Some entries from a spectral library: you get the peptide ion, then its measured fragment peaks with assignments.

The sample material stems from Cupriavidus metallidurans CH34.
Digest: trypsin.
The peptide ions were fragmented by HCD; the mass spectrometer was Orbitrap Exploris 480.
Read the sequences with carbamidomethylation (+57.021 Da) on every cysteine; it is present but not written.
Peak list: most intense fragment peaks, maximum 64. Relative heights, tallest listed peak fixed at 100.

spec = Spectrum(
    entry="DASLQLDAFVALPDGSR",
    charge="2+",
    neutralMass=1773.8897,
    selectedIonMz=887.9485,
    peaks=[(531.251, 100, "y5+"), (319.174, 85, "y3+"), (1147.577, 84, "y11+"), (715.372, 74, "y7+"), (1260.660, 68, "y12+"), (1032.539, 66, "y10+"), (201.123, 65, "internal-SL"), (814.439, 64, "y8+"), (413.241, 62), (961.506, 62, "y9+"), (488.235, 59), (256.093, 53, "b3-H2O+"), (262.139, 48), (342.202, 47), (274.103, 46, "b3+"), (175.119, 41, "y1+"), (369.177, 35, "b4-H2O+"), (242.149, 32, "internal-LQ"), (229.118, 31, "internal-LD"), (644.336, 31, "y6+"), (187.072, 31, "b2+"), (1136.473, 29), (171.113, 28, "internal-VA"), (1388.726, 28, "y13+"), (159.092, 27), (185.128, 24, "internal-AL"), (1072.469, 22), (1473.729, 22), (212.103, 22), (1033.558, 21), (173.129, 21, "internal-SL-CO"), (159.077, 20, "a2+"), (1020.599, 20), (1029.443, 20), (622.330, 20, "y12-NH3++"), (514.230, 19, "y5-NH3+"), (1185.558, 18), (226.119, 18), (1474.711, 17), (377.167, 17), (215.138, 16), (181.097, 16), (228.135, 16), (512.210, 16), (157.133, 16, "internal-AL-CO"), (1371.675, 16, "y13-NH3+"), (535.234, 16), (235.119, 15), (300.156, 15, "internal-LDA"), (575.268, 15), (645.789, 15), (506.186, 15), (197.129, 15), (846.426, 15), (329.180, 14, "internal-SLQ"), (387.189, 14, "b4+"), (628.327, 14, "b6+"), (1249.552, 14), (869.463, 14), (944.504, 13), (1512.630, 13), (1369.631, 13), (856.415, 13), (312.157, 12)]
)
Assignment confidence: high

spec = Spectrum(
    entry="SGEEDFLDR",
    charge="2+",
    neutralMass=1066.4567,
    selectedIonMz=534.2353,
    peaks=[(794.367, 100, "y6+"), (175.119, 93, "y1+"), (665.325, 86, "y5+"), (550.298, 83, "y4+"), (145.061, 81, "b2+"), (726.450, 65), (403.230, 47, "y3+"), (117.066, 43, "a2+"), (290.146, 40, "y2+"), (129.102, 39), (120.081, 38, "imm(F)"), (187.071, 36, "internal-GE"), (274.103, 28, "b3+"), (776.357, 26, "y6-H2O+"), (923.410, 25, "y7+"), (530.329, 21), (727.466, 21), (240.134, 20), (980.430, 20, "y8+"), (159.076, 17, "internal-GE-CO"), (241.082, 16, "internal-EE-H2O"), (629.397, 15), (363.729, 15), (341.182, 14), (130.050, 13), (279.145, 13), (273.120, 11, "y2-NH3+"), (905.400, 11, "y7-H2O+"), (222.123, 10), (256.092, 10, "b3-H2O+"), (356.109, 10), (827.495, 9), (133.061, 9), (169.133, 9), (141.066, 9), (401.286, 8), (259.092, 8, "internal-EE"), (213.087, 8), (235.106, 8, "internal-DF-CO"), (152.056, 8), (598.293, 7), (147.113, 7), (158.093, 7, "y1-NH3+"), (197.128, 7), (386.205, 7, "y3-NH3+"), (246.109, 7, "a3+"), (112.087, 6, "imm(R-NH3)"), (231.097, 6, "internal-EE-CO"), (493.757, 6), (181.096, 6), (185.127, 6), (136.076, 6), (245.076, 6, "internal-ED"), (392.146, 6, "internal-EDF"), (323.171, 6), (263.102, 6, "internal-DF"), (136.062, 5), (261.157, 5, "internal-FL"), (708.368, 5), (238.082, 5), (258.146, 5), (648.302, 5, "y5-NH3+"), (272.172, 5), (209.092, 5)]
)
Assignment confidence: high

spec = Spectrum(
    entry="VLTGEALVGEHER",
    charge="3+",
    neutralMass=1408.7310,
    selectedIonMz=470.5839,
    peaks=[(185.165, 100, "a2+"), (627.284, 97, "y5+"), (726.352, 78, "y6+"), (175.119, 73, "y1+"), (839.436, 42, "y7+"), (751.379, 41), (161.092, 39), (159.076, 37), (750.380, 36), (621.336, 35), (189.087, 29), (910.467, 29, "y8+"), (213.159, 28, "b2+"), (435.272, 26), (258.108, 26, "internal-GEA"), (288.118, 24, "internal-TGE"), (171.076, 21), (359.153, 21, "internal-TGEA"), (187.071, 20), (201.087, 19), (838.413, 19), (441.221, 19, "y3+"), (454.239, 18), (551.298, 18), (550.300, 17), (837.405, 17), (147.113, 15), (341.145, 13), (185.128, 12), (155.081, 12), (158.092, 12, "y1-NH3+"), (245.077, 12), (157.133, 12), (661.330, 12), (353.143, 11), (186.124, 11), (226.119, 11), (169.097, 11), (1096.536, 10, "y10+"), (232.114, 10), (197.127, 10), (215.138, 10), (173.092, 10), (491.229, 10), (213.087, 10), (642.356, 9), (249.123, 9), (304.160, 9, "y2+"), (490.224, 9), (288.202, 9), (733.371, 8), (472.236, 8), (284.124, 8), (187.144, 8), (270.107, 8, "internal-TGE-H2O"), (502.250, 8), (420.221, 8, "y7++"), (567.335, 8), (363.679, 8, "y6++"), (453.258, 8), (444.242, 8), (728.446, 7), (259.108, 7), (169.060, 7)]
)
Assignment confidence: high

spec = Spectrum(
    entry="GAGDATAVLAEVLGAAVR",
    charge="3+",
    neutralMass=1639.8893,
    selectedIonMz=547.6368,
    peaks=[(473.282, 100, "y5+"), (586.368, 39, "y6+"), (175.119, 28, "y1+"), (508.250, 25), (393.226, 19), (621.337, 19), (685.438, 18, "y7+"), (814.473, 14, "y8+"), (734.414, 13), (885.522, 12, "y9+"), (665.393, 11), (159.091, 11), (251.150, 11), (416.261, 10, "y4+"), (863.459, 10), (660.405, 9), (350.220, 9), (643.306, 9, "b8+"), (534.300, 8), (201.087, 8, "internal-AE"), (647.387, 8), (158.092, 7, "a3+"), (907.521, 6), (345.226, 6, "y3+"), (257.160, 6, "y2-NH3+"), (998.596, 6, "y10+"), (201.124, 6), (171.113, 6, "internal-AV"), (552.316, 6), (956.469, 6, "b11+"), (778.487, 5), (625.295, 5, "b8-H2O+"), (526.227, 5, "b7-H2O+"), (155.082, 5, "internal-AT-H2O"), (756.383, 5, "b9+"), (200.103, 5, "internal-GAA"), (372.152, 4, "b5+"), (243.134, 4), (242.149, 4, "internal-LGA"), (185.165, 4), (735.426, 4), (544.235, 4, "b7+"), (229.124, 4), (738.385, 4, "b9-H2O+"), (185.128, 4, "internal-LA"), (460.288, 4), (301.115, 3, "b4+"), (299.172, 3, "internal-GAAV"), (199.181, 3), (274.187, 3, "y2+"), (938.459, 3, "b11-H2O+"), (473.368, 3), (314.172, 3, "internal-LAE"), (173.092, 3, "internal-AT"), (226.119, 3), (343.198, 3, "internal-ATAV"), (567.312, 3), (845.453, 3), (212.102, 3), (939.443, 3), (584.336, 3), (456.265, 3, "y5-NH3+"), (957.492, 3), (215.139, 3)]
)
Assignment confidence: high